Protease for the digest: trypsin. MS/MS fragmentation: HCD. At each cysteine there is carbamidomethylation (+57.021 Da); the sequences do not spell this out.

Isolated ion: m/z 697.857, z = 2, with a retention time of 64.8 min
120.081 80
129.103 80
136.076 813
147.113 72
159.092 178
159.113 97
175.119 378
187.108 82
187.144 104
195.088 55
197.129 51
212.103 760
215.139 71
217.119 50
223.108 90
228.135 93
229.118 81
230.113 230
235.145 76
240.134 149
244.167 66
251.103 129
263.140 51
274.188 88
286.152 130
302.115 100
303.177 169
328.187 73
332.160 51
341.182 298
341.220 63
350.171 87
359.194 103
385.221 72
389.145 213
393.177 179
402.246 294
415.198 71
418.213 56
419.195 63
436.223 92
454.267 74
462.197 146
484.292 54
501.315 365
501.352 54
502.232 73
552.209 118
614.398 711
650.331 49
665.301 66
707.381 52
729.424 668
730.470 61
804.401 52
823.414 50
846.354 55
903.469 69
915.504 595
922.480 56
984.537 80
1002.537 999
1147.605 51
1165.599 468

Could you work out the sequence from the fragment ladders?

The precursor ion at m/z 697.857 carries charge 2+, so its neutral mass is 1393.699 Da.

y series | from C-terminus | start H2O + H+ (19.018):
y1 175.119: +156.101 = R
y2 303.177: +128.058 = Q
y3 402.246: +99.069 = V
y4 501.315: +99.069 = V
y5 614.398: +113.083 = L/I
y6 729.424: +115.026 = D
y7 915.504: +186.080 = W
y8 1002.537: +87.033 = S
y9 1165.599: +163.062 = Y
Intact peptide (MH+) less the final y ion: 229.11 = maybe Q + T; order not shown

b-ion series, N-terminus onward, starting at 1.007 (a proton):
b2 230.113: +229.106 = maybe Q + T; order not shown
b3 393.177: +163.064 = Y

From these steps alone: (229.106 Da)YSWDLVVQR. L = Leu or Ile.

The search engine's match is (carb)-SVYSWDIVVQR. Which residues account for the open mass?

(carb)-SV weighs 229.106, for the gap of 229.106.
Whole peptide: calculated 1393.699 Da, measured 1393.699.

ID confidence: 99%
Labelled peaks: 175.119 [y_1], 303.177 [y_2], 402.246 [y_3], 501.315 [y_4], 614.398 [y_5], 729.424 [y_6], 915.504 [y_7], 1002.537 [y_8], 1165.599 [y_9], 230.113 [b_2], 393.177 [b_3], 286.152 [y_2-NH3], 385.221 [y_3-NH3], 484.292 [y_4-NH3], 212.103 [b_2-H2O], 462.197 [b_4-H2O], 223.108 [int YS-CO], 228.135 [int VQ], 229.118 [int DI], 235.145 [int VY-CO], 251.103 [int YS], 263.140 [int VY], 302.115 [int WD], 328.187 [int DIV], 332.160 [int VYS-H2O], 350.171 [int VYS], 389.145 [int SWD], 415.198 [int WDI], 502.232 [int SWDI], 552.209 [int YSWD], 136.076 [immonium Y], 159.092 [immonium W]